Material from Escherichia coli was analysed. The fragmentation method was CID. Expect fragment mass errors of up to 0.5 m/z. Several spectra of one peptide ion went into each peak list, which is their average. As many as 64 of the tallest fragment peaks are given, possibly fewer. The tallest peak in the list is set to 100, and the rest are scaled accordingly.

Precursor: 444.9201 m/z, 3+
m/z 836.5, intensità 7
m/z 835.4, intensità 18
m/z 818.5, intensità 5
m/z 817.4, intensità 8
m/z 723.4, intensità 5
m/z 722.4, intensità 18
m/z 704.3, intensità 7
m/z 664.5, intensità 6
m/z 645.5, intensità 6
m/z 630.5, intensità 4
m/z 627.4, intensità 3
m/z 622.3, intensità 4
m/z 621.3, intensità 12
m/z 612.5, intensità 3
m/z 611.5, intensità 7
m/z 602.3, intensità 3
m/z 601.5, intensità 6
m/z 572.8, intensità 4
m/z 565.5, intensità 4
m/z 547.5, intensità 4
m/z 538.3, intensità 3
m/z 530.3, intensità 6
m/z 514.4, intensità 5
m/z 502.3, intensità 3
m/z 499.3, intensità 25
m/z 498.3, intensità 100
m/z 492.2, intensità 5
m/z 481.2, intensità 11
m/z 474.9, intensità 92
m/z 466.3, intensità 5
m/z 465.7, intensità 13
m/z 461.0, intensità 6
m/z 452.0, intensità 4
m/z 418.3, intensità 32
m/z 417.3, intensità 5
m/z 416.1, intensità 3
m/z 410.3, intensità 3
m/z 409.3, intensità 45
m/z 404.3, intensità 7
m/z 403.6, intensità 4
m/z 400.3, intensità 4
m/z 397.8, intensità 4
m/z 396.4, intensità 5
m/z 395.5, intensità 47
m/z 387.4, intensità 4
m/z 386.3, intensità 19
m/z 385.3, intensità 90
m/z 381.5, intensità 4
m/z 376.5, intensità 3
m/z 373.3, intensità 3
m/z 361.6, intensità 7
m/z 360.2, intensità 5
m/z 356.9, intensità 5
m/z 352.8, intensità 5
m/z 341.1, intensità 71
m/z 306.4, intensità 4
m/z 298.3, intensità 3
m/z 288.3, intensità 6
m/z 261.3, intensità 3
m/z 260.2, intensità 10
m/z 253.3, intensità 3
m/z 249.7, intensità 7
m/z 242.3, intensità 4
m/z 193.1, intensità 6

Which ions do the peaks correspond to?
a2 at 260.2 | y5(2+) at 306.4 | y6(2+) at 356.9 | y3 at 385.3 | y3 isotope at 386.3 | b7-18(2+) at 409.3 | b7(2+) at 418.3 | b8-18(2+) at 465.7 | b8(2+) at 474.9 | b4 at 492.2 | y4 at 498.3 | y4 isotope at 499.3 | y5 at 611.5 | y5 isotope at 612.5 | b5 at 621.3 | b5 isotope at 622.3 | b6 at 722.4 | b6 isotope at 723.4 | b7-18 at 817.4 | b7-18 isotope at 818.5 | b7 at 835.4 | b7 isotope at 836.5

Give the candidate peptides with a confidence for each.
1. RMGFETILPLR [very strong]

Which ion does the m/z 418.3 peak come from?
Assignment for m/z 418.3: b7(2+), i.e. the first 7 residues (RMGFETI), charge 2+.

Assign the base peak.
m/z 498.3 is y4: the last 4 residues (LPLR), charge 1+.

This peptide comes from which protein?
Enterobactin synthase component F (entF, P11454), residues 1051 to 1061.